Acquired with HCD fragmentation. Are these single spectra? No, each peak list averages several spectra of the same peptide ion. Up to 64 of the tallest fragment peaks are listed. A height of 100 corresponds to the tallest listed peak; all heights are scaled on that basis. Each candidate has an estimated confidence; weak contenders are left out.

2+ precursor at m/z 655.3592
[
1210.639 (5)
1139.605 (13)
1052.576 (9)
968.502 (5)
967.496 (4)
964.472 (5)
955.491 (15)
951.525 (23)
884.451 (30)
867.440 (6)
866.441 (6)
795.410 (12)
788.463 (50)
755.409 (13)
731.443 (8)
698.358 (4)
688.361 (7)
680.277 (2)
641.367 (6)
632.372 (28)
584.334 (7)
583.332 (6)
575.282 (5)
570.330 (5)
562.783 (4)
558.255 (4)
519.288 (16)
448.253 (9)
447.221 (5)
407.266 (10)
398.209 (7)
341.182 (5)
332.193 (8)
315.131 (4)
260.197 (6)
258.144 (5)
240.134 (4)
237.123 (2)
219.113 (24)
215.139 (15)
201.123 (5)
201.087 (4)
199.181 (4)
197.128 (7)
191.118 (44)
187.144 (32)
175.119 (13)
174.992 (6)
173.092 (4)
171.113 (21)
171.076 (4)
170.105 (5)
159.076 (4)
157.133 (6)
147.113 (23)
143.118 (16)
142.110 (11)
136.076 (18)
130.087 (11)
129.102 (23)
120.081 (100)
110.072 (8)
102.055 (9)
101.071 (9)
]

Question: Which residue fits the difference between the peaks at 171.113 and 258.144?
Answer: The interval measures 87.031 and matches serine (S), residue mass 87.032.

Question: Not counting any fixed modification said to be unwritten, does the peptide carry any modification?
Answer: None to report.

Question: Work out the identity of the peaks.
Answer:
| m/z | ion |
|---|---|
| 136.08 | immonium Y |
| 143.12 | a2 |
| 171.11 | b2 |
| 175.12 | y1 |
| 240.13 | b3-H2O |
| 258.14 | b3 |
| 341.18 | b4-H2O |
| 448.25 | y4 |
| 519.29 | y5 |
| 632.37 | y6 |
| 731.44 | y7 |
| 788.46 | y8 |
| 951.53 | y9 |
| 1052.58 | y10 |
| 1139.61 | y11 |
| 1210.64 | y12 |

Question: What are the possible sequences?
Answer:
1. VASTYGVLASVSR (confident)